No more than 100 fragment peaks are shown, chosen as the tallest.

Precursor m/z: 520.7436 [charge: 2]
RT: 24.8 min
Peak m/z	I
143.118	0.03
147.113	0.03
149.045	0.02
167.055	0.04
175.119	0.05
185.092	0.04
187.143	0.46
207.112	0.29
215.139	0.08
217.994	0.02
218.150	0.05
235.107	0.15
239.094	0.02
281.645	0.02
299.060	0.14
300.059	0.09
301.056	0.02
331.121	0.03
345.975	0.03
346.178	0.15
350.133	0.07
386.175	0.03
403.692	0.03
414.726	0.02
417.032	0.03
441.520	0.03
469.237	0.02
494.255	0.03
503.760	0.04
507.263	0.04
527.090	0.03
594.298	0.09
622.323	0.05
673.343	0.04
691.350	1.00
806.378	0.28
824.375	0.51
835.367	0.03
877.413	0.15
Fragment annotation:
y1+: 175.119
y4+: 507.263
y5+: 594.298
y6+: 691.350
y6++: 346.178
y7+: 806.378
y7++: 403.692
y8+: 877.413
b2+: 235.107
b3+: 350.133
y6-H2O+: 673.343
a2+: 207.112
internal PS: 185.092
Likeliest peptide: YADPSNFAR (prob. 99%)
Modifications: none
Mass error: +0.3 ppm
Matched intensity: 55%
Backbone bonds with an ion: 6 of 8
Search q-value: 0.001
Observed mass: 1039.473 Da
Order taken from the database: N6-A8

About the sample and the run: The sample derives from Arabidopsis thaliana. The study maps nitrogen-dependent interactomes of the SnRK1 and TOR kinase complexes in Arabidopsis PSB-D cell suspension cultures. Bait fusions were analysed by GSrhino affinity purification or TurboID proximity labeling, in triplicate, under 48 h nitrogen starvation or after 1 mM KNO3 repletion (15 min or 1 h), with wild-type or GFP-TurboID negative controls. Proteins were digested with trypsin. For these measurements the instrument was Q Exactive.